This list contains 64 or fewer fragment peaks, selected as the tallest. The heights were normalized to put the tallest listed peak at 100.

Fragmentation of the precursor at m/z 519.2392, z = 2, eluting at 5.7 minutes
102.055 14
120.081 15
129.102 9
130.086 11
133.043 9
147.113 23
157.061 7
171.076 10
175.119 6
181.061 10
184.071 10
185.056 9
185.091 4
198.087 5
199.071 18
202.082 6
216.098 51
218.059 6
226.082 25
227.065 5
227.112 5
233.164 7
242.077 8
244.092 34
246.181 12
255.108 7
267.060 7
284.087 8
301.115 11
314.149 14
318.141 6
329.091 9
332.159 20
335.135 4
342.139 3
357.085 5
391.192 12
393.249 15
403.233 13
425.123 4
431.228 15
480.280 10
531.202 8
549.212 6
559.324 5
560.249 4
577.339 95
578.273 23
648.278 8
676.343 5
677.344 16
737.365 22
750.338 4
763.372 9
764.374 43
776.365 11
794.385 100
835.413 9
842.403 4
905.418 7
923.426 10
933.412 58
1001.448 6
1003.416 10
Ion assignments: 102.055: imm(E), 120.081: imm(F), 129.102: y1-18, 130.086: y1-17, 133.043: imm(C(cam)), 147.113: y1, 185.091: internal PS, 216.098: a2, 218.059: internal GC[+57.0215], 226.082: b2-18, 227.065: b2-17, 244.092: b2, 246.181: y2, 284.087: b3-17, 301.115: b3, 314.149: internal PSF-18, 332.159: internal PSF, 393.249: y3, 431.228: internal PSFV, 480.280: y4, 559.324: y5-18, 577.339: y5, 737.365: y6, 794.385: y7, 905.418: y8-18, 923.426: y8
Peptide call: NEGC[+57.0215]PSFVK
P(correct): 99%
Molecular formula: C44H68N12O15S
Mass error: -0.9 ppm
Explained intensity: 58%
Bonds covered: 8 of 8
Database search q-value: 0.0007

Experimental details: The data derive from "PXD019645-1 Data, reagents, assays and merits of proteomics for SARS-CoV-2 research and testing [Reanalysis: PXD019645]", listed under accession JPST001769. The peptides come from proteins digested with trypsin. The spectra were recorded on Orbitrap Fusion Lumos.